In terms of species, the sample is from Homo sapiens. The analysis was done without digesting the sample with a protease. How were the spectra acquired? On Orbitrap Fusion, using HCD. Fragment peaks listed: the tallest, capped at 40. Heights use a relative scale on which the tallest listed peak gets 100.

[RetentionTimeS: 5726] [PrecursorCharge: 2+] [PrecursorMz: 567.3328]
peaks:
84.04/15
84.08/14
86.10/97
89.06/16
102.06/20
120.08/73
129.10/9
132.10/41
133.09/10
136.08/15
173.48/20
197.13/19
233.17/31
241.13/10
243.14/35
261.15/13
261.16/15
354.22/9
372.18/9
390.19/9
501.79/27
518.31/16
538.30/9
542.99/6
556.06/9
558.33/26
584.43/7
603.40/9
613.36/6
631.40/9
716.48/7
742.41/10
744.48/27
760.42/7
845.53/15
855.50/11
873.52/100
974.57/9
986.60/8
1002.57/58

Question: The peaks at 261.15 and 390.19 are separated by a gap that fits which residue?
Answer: Observed 129.04, residue mass 129.04, matched to glutamate (E).

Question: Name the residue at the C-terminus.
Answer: Leucine or isoleucine (L/I)

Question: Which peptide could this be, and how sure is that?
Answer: FLTRLLEEI
Confidence: 99%

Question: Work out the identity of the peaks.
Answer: immonium E-H2O (84.04), immonium L/I (86.10), immonium E (102.06), immonium F (120.08), y1 (132.10), a2 (233.17), y2-H2O (243.14), y2 (261.15), b2 (261.16), y3-H2O (372.18), y3 (390.19), b8^2 (501.79), b4 (518.31), p-H2O^2 (558.33), a5 (603.40), b5 (631.40), a6 (716.48), b6 (744.48), a7 (845.53), b7 (873.52), a8 (974.57), y8 (986.60), b8 (1002.57)

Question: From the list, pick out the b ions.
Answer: b2, b4, b5, b6, b7 and b8.

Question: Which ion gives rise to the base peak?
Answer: m/z 873.52 is labelled b7, which refers to the first 7 residues (FLTRLLE), charge 1+.

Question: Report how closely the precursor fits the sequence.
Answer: The m/z should be 567.3319 in theory, so the error is +1.6 ppm.